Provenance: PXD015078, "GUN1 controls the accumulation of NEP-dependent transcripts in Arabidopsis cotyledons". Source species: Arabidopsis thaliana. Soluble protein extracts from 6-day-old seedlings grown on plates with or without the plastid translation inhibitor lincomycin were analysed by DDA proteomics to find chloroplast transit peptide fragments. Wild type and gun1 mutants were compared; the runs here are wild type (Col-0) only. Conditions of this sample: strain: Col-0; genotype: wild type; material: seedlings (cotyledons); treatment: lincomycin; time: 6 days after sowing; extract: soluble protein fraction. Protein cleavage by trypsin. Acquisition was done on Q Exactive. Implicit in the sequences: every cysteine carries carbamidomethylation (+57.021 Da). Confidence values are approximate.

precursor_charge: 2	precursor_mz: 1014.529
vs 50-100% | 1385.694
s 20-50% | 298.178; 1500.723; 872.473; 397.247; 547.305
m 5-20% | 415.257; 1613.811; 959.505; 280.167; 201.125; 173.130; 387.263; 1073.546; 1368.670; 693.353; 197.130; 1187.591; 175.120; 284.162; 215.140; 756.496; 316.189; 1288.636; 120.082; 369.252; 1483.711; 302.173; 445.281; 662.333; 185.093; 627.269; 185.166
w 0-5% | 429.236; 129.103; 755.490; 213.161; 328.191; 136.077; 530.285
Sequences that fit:
* ITTVIDPTNNSPLDCVIR (very strong)
Formula: C86H146N24O30S
Calculated monoisotopic mass: 2027.0357 Da
Matched intensity: 87%
Cleavages seen: 13 of 17
Order not fixed by the main ion series: I1-T2, P12-L13, C15-I17
Explained peaks:
173.13 → TV-CO internal
175.12 → y1
185.09 → SP internal
185.17 → VI-CO internal
197.13 → b2-H2O
201.13 → TV internal
213.16 → VI internal
215.14 → b2
284.16 → TTV-H2O internal
298.18 → b3-H2O
302.17 → TTV internal
316.19 → b3
328.19 → VID internal
387.26 → a4
397.25 → b4-H2O
415.26 → b4
429.24 → TVID internal
547.31 → y4
662.33 → y5
693.35 → y12++
872.47 → y7
959.51 → y8
1073.55 → y9
1187.59 → y10
1288.64 → y11
1368.67 → y12-NH3
1385.69 → y12
1500.72 → y13
1613.81 → y14